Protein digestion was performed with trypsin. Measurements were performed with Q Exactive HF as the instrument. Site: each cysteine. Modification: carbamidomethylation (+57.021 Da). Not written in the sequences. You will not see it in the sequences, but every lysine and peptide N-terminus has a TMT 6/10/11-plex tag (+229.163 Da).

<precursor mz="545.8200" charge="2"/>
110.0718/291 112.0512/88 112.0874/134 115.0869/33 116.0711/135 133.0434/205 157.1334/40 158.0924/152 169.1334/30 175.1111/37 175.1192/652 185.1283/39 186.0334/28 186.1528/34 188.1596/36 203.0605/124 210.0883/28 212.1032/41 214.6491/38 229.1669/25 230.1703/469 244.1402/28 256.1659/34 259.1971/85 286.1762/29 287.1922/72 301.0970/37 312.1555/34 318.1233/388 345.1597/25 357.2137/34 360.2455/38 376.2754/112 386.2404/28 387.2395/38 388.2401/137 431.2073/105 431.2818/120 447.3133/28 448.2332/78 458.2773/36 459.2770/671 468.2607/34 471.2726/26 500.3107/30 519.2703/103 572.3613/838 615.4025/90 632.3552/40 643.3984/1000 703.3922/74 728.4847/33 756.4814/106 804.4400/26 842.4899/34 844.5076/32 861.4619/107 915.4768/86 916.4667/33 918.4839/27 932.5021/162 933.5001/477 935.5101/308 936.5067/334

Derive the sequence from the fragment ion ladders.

Since the precursor at m/z 545.8200 has charge 2+, its neutral mass is 1089.625 Da.

y ladder as read from the C-terminus, with water plus a proton (19.018) as the base:
y1 175.1192: +156.1014 = R
y3 448.2332: +273.1140 = perhaps C(+57.02) + L/I, or S + W (order unknown)
y4 519.2703: +71.0371 = A
y5 632.3552: +113.0849 = L/I
y6 703.3922: +71.0370 = A
y7 804.4400: +101.0478 = T
Remainder from the last y ion to MH+: 286.19 = G with the terminal +229.16

b series read N-terminus first; origin at a proton (1.007):
b1 287.1922: +286.1849 = G with the terminal +229.16
b2 388.2401: +101.0479 = T
b3 459.2770: +71.0369 = A
b4 572.3613: +113.0843 = L/I
b5 643.3984: +71.0371 = A
b6 756.4814: +113.0830 = L/I
Step from the last b ion to MH+ less water: 316.14 = perhaps C(+57.02) + R (order unknown)

From b 756.4814, y 175.1192 and the neutral mass: 160.04 = C(+57.02)

Assigned peptide GTAIAICR, theoretical mass 1089.617 Da. The mass differences alone cannot distinguish L from I.

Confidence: confident
Fragment annotation: 112.0874 (imm R-NH3), 133.0434 (imm C(cam)), 157.1334 (internal AI-CO), 158.0924 (y1-NH3), 175.1192 (y1), 185.1283 (internal AI), 230.1703 (cleaved tag), 256.1659 (internal AIA), 259.1971 (a1), 286.1762 (internal TAI), 287.1922 (b1), 318.1233 (y2-NH3), 345.1597 (internal AIC), 357.2137 (internal TAIA), 360.2455 (a2), 388.2401 (b2), 431.2073 (y3-NH3), 431.2818 (a3), 448.2332 (y3), 459.2770 (b3), 519.2703 (y4), 572.3613 (b4), 615.4025 (a5), 632.3552 (y5), 643.3984 (b5), 703.3922 (y6), 728.4847 (a6), 756.4814 (b6), 804.4400 (y7)